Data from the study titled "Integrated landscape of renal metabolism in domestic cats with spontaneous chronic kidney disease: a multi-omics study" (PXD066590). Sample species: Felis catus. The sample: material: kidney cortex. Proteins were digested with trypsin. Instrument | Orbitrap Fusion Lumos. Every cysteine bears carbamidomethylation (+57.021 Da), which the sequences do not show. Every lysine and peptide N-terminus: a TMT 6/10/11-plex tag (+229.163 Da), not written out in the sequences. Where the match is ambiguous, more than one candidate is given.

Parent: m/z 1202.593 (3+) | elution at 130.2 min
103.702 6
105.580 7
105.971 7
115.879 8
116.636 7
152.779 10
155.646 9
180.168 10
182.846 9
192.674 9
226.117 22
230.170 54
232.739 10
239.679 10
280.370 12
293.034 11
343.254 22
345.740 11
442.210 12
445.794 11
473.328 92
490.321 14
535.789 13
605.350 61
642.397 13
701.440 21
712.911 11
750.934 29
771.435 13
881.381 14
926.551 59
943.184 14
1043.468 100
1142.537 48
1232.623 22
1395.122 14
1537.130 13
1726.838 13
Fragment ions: {"1043.468": "b6", "473.328": "y2", "605.350": "b3", "926.551": "y6", "230.170": "cleaved tag", "1142.537": "b7", "750.934": "y9++", "343.254": "b1", "226.117": "int PQ", "1232.623": "y18++", "701.440": "y4", "490.321": "b2"}
Best hit: LFDYCDVPQCASASFDCGKPQVEPK (confidence 90%)
PTMs: only the fixed ones
Molecular formula: C150[13C]12H248N35[15N]3O48S3
Bond coverage: 9 of 24
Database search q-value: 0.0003
Protein match: Plasminogen (PLG, A0ABI7ZLQ3)
Protein positions: 553-577
Measured neutral mass: 3604.757 Da